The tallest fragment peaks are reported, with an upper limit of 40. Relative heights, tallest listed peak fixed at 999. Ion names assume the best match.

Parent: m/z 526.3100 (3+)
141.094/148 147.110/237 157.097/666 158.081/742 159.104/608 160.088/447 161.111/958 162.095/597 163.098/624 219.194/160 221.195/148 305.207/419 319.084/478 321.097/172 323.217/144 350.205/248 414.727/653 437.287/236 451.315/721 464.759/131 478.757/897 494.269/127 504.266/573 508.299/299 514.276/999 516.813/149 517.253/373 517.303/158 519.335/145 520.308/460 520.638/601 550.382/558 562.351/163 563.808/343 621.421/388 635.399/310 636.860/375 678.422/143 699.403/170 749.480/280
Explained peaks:
ion	m/z
y1	451.315
y2	550.382
y3	621.421
y4	749.480
y6^2	508.299
b3	562.351
b4	699.403
b4^2	350.205
b5^2	414.727
b6^2	478.757
b7^2	514.276
b8^2	563.808
precursor-H2O^3	520.308
precursor-NH3^3	520.638
Putative peptide: (+304.21)-GLSHEQAVK(+304.21) - 0.99
Molecular formula: C55[13C]14H117N19[15N]2O20; Monoisotopic mass: 1575.9194 Da; Precursor error: -7.1 ppm; Matched intensity: 42%; Protein: isoleucine--tRNA ligase (PTTT1_LOCUS22731, A0A8J9X4S7); Residues: 914-922; Taxon: Phaeodactylum tricornutum; Stretches of unproven order: G1-S3

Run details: The sample was sourced from Phaeodactylum tricornutum. Conditions of this sample: material: cells. Enzyme: trypsin. The instrument used was LTQ Orbitrap Velos.